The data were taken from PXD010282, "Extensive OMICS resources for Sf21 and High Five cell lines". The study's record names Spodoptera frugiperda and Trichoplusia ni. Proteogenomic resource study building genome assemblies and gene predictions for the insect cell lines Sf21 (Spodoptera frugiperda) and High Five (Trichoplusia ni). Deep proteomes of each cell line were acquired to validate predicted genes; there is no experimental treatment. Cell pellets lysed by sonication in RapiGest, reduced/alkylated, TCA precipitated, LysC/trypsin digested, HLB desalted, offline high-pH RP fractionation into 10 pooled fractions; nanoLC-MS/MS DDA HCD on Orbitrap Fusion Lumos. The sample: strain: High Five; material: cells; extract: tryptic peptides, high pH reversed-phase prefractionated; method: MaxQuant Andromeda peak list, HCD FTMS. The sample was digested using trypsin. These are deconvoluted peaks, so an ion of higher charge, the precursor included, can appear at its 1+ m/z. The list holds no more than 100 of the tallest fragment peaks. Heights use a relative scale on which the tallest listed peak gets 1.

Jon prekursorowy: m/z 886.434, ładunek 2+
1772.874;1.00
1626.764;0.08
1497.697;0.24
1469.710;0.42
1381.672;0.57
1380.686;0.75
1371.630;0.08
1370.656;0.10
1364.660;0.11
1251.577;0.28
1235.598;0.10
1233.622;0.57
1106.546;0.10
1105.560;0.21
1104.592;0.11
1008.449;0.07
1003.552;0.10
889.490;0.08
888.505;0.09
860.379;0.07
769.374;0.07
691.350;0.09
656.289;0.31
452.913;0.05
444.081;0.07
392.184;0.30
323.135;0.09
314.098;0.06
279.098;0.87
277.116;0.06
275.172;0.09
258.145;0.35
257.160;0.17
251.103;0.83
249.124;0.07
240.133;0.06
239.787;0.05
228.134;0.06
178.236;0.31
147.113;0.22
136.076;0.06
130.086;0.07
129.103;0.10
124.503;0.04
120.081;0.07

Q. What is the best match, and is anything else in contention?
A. DYIFETDRPNFVQK
Probability: 99%

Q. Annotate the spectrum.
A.
* 120.081 = imm(F)
* 129.103 = y1-18
* 130.086 = y1-17
* 136.076 = imm(Y)
* 147.113 = y1
* 228.134 = internal-VQ
* 251.103 = a2
* 257.160 = y2-18
* 258.145 = y2-17
* 275.172 = y2
* 279.098 = b2
* 392.184 = b3
* 888.505 = y7
* 1104.592 = y9
* 1233.622 = y10
* 1251.577 = b10
* 1380.686 = y11
* 1469.710 = a12
* 1497.697 = b12

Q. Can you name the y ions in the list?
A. y1, y2, y7, y9, y10 and y11.

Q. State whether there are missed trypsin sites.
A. The peptide contains none.

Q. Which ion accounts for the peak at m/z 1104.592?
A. The peak at m/z 1104.592 comes from y9, that is, the last 9 residues (TDRPNFVQK), charge 1+.

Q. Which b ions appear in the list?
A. b2, b3, b10 and b12.